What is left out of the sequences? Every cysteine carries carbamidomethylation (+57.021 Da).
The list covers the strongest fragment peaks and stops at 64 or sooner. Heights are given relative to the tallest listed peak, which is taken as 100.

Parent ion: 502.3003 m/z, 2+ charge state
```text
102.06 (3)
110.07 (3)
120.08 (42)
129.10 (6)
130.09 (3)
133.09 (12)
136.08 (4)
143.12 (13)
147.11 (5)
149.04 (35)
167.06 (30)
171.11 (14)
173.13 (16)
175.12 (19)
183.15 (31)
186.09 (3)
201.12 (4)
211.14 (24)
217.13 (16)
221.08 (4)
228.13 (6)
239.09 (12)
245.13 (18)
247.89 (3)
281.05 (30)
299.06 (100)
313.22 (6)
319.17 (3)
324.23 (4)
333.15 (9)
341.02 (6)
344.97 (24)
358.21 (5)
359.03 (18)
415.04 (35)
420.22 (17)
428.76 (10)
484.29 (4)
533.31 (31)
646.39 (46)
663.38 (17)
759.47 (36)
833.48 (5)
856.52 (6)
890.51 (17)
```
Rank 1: FPIILTSGR, confident, 99%
Modifications: none | Formula: C47H78N12O12 | Theoretical neutral mass: 1002.5862 Da | Share of listed intensity explained: 33% | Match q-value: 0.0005 | Stretches of unproven order: S7-G8
Peak assignments: 120.08 (Imm-F), 175.12 (y1+), 217.13 (a2+), 245.13 (b2+), 319.17 (y3+), 324.23 (internal PII), 358.21 (b3+), 420.22 (y4+), 428.76 (y8++), 533.31 (y5+), 646.39 (y6+), 759.47 (y7+), 856.52 (y8+)

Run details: Protease for the digest: trypsin. Fragmentation by HCD; spectra measured on Q Exactive HF.